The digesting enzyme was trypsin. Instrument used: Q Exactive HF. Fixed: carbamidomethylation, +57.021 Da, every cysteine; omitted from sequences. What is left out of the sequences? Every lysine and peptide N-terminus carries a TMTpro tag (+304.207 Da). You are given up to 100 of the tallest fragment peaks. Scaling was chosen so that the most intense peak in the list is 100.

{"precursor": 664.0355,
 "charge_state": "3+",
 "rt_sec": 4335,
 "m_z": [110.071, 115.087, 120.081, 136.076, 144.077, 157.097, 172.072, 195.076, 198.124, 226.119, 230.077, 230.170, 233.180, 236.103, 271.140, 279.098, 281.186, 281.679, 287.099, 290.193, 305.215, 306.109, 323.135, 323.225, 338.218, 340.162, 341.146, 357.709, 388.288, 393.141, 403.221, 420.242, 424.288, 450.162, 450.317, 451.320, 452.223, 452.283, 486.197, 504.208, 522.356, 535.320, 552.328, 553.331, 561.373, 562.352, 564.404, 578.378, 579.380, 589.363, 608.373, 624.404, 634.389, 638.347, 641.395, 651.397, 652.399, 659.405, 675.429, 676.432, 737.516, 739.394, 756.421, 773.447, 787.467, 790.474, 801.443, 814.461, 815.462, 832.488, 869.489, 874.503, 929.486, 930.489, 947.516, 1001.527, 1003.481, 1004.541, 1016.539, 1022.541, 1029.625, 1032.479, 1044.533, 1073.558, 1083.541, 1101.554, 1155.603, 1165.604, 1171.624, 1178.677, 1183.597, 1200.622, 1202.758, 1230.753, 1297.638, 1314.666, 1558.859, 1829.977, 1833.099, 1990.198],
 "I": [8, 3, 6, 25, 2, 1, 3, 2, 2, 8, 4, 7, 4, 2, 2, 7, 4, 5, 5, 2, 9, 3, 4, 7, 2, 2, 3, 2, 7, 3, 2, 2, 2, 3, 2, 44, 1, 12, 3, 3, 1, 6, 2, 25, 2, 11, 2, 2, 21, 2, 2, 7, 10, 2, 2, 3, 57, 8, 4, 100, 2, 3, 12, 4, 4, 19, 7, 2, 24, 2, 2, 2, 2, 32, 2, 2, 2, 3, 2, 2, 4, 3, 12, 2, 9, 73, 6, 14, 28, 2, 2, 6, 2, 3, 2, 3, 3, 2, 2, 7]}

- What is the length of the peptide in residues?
  The peptide has 12 residues.

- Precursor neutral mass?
  1989.085 Da, which is the difference m/z − 1.00728 multiplied by 3.

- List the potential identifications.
  FTVYDNGVNPQK, probability 0.99

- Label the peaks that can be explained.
  451.320: y1, 579.380: y2, 290.193: y2++, 676.432: y3, 790.474: y4, 452.283: b1, 553.331: b2, 652.399: b3, 815.462: b4, 930.489: b5, 1044.533: b6, 1101.554: b7, 1200.622: b8, 1314.666: b9, 562.352: y2-NH3, 281.679: y2-NH3++, 659.405: y3-NH3, 773.447: y4-NH3, 535.320: b2-H2O, 634.389: b3-H2O, 1083.541: b7-H2O, 1183.597: b8-NH3, 1297.638: b9-NH3, 424.288: a1, 624.404: a3, 787.467: a4, 1016.539: a6, 1073.558: a7, 144.077: internal NG-CO, 157.097: internal GV, 172.072: internal NG, 198.124: internal PQ-CO, 226.119: internal PQ, 230.077: internal DN, 271.140: internal NGV, 279.098: internal YD, 287.099: internal DNG, 340.162: internal NPQ, 393.141: internal YDN, 450.162: internal YDNG, 120.081: imm(F), 136.076: imm(Y), 305.215: tag ion

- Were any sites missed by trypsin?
  It has none.